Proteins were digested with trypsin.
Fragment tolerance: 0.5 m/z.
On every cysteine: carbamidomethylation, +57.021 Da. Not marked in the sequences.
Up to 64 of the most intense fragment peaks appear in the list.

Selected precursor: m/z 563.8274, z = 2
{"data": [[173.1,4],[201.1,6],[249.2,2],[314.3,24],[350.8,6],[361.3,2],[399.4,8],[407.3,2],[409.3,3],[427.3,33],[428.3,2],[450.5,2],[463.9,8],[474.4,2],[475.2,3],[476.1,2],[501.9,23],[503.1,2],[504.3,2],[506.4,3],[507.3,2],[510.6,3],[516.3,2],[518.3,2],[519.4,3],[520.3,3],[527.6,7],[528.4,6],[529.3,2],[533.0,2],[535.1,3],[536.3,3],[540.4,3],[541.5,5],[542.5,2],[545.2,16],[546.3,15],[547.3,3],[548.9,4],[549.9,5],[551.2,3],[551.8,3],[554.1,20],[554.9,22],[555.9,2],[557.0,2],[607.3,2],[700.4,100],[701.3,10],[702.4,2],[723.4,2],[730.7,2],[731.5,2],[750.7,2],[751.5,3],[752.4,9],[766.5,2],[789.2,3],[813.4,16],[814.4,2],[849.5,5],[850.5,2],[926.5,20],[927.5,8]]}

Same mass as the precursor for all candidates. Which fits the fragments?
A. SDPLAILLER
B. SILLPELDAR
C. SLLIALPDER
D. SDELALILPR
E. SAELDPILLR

Choice B, SILLPELDAR. The b and y ions that match come to 1 for A, 13 for B, 11 for C, 2 for D and 2 for E.

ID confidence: confident
Ions assigned: 173.1 = a2, 201.1 = b2, 314.3 = b3, 361.3 = y3, 399.4 = a4, 409.3 = b4-H2O, 427.3 = b4, 428.3 = b4 isotope, 463.9 = y8++, 474.4 = y4, 506.4 = b5-H2O, 520.3 = y9++, 554.9 = prec-H2O++, 700.4 = y6, 701.3 = y6 isotope, 766.5 = b7, 813.4 = y7, 814.4 = y7 isotope, 926.5 = y8, 927.5 = y8 isotope